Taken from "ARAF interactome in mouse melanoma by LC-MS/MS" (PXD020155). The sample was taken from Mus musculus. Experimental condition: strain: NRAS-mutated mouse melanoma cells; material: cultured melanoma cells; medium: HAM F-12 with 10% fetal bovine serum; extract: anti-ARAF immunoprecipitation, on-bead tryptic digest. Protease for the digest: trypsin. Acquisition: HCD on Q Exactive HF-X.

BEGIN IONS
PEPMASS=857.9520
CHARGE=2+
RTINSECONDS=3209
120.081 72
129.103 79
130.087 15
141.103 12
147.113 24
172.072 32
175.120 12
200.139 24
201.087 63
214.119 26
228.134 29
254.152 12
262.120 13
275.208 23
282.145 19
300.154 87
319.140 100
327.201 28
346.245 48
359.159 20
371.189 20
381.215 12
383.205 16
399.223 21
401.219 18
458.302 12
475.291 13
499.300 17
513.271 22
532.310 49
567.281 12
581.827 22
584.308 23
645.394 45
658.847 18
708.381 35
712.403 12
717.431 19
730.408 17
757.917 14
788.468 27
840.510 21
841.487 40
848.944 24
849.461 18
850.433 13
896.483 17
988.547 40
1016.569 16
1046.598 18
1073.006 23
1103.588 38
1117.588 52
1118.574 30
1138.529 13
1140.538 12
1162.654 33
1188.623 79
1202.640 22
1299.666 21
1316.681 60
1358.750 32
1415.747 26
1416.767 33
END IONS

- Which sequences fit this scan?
  EAVVQAEEAAAEITRK (0.99)

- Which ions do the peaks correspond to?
  b_3: 300.15
y_11: 1188.62
y_1-H2O: 129.10
b_2: 201.09
y_12: 1316.68
y_10: 1117.59
y_8-H2O: 841.49
y_9: 988.55
y_13++: 708.38
internal-VVQ: 327.20
y_7: 788.47
internal-AAA: 214.12
y_13: 1415.75
p-H2O++: 848.94
y_1: 147.11
b_4: 399.22
y_12-NH3: 1299.67
b_3-H2O: 282.15
y_6: 717.43
y_12++: 658.85
y_1-NH3: 130.09
y_14++: 757.92
b_4-H2O: 381.22

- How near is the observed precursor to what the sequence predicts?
  Taking 857.9521 as the calculated m/z, the error equals -0.2 ppm.

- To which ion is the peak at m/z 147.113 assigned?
  m/z 147.113 represents y_1, namely the last residue (K), charge 1+.

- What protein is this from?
  Nucleolar protein 56 (Nop56, Q9D6Z1), residues 423 to 438.

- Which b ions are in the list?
  b2, b3 and b4.